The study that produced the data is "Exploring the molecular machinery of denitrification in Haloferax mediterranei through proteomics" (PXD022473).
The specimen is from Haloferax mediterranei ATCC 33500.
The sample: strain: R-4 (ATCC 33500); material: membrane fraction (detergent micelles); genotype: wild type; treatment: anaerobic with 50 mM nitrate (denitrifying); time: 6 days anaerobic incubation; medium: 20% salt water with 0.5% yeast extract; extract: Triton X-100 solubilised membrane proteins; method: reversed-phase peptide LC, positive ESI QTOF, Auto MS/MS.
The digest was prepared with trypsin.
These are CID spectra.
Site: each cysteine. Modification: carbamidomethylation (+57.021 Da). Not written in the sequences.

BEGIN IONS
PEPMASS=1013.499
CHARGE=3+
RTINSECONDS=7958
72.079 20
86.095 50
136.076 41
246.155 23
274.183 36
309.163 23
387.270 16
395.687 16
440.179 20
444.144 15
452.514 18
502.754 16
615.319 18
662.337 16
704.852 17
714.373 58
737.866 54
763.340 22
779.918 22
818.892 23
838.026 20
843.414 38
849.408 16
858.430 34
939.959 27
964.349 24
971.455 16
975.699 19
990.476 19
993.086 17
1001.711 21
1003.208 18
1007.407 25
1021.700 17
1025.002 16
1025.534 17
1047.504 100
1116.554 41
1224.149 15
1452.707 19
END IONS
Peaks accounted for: 387.270: y3; 309.163: y5^2+; 714.373: y6; 843.414: y7; 990.476: y8; 1047.504: y9; 662.337: y11^2+; 1452.707: y12; 1116.554: b10; 615.319: b11^2+; 858.430: b15^2+; 939.959: b16^2+; 1025.002: b18^2+; 849.408: b15-18^2+; 72.079: V immonium; 86.095: L/I immonium; 136.076: Y immonium
Top candidate: RPDLTAYDAILEDIEYLGFEPDDVIR, probable, 90%
Mods: none
Elemental formula: C137H208N32O46
Matched intensity: 53%
Backbone bonds with an ion: 11 of 25
Neutral mass: 3037.475 Da
Stretches of unproven order: R1-I10, E12-I14, V24-R26